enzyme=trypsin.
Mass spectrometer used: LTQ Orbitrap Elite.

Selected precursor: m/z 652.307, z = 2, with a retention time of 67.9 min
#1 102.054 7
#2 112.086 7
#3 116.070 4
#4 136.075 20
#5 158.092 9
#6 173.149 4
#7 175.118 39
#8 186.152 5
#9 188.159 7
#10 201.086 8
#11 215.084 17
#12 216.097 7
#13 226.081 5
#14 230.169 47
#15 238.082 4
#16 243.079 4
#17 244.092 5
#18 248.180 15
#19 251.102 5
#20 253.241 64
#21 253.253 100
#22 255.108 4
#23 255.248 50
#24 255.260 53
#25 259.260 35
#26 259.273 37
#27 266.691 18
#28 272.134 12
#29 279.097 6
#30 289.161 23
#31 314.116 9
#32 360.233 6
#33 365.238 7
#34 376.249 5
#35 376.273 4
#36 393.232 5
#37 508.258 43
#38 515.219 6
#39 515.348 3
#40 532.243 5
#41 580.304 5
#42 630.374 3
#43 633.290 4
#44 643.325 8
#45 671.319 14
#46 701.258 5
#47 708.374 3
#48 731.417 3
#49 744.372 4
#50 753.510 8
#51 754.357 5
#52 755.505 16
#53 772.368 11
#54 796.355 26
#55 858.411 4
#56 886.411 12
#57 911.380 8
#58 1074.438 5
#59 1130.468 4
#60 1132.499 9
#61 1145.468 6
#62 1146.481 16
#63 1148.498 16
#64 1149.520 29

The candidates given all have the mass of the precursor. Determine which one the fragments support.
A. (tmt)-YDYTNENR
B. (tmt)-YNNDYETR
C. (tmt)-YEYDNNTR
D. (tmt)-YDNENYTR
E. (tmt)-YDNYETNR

Answer: A

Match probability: 99%
Identified fragments: Imm-E (102.054); Imm-R-NH3 (112.086); Imm-Y (136.075); y1-NH3 (158.092); y1 (175.118); tag ion (230.169); y2-NH3 (272.134); y2 (289.161); a1 (365.238); b1 (393.232); b2 (508.258); y4-NH3 (515.219); y4 (532.243); y5 (633.290); a3 (643.325); b3 (671.319); a4 (744.372); b4-H2O (754.357); b4 (772.368); y6 (796.355); a5 (858.411); b5 (886.411); y7 (911.380)